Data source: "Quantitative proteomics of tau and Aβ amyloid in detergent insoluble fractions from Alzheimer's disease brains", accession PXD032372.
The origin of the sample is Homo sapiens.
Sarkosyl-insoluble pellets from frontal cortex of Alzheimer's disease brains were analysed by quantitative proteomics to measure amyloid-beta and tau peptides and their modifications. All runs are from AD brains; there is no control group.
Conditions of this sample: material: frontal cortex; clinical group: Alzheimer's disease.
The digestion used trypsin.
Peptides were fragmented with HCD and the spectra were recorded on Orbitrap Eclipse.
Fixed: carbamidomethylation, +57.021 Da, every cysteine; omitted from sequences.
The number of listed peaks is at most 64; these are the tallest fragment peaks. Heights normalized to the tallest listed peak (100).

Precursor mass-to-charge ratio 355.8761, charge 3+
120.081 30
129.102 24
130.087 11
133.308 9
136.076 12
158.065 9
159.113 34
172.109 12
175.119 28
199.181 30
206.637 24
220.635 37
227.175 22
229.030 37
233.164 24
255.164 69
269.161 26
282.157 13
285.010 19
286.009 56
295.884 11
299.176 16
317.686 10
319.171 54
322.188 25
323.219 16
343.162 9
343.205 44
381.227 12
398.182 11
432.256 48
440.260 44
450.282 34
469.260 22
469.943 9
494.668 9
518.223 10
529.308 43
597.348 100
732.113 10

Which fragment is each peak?
y1+ +R 175.12, y3+ +GS 319.17, y4+ +L 432.26, y5+ +P 529.31, b3+ +SVR 343.21, b3++ 172.11, b4+ +P 440.26, b4++ 220.64, b5++ +P 269.16, b6++ +P 317.69, a2+ 159.11, int. VRPP 450.28

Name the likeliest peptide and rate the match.
SVRPPPLGSR
Assignment confidence: very high, 99%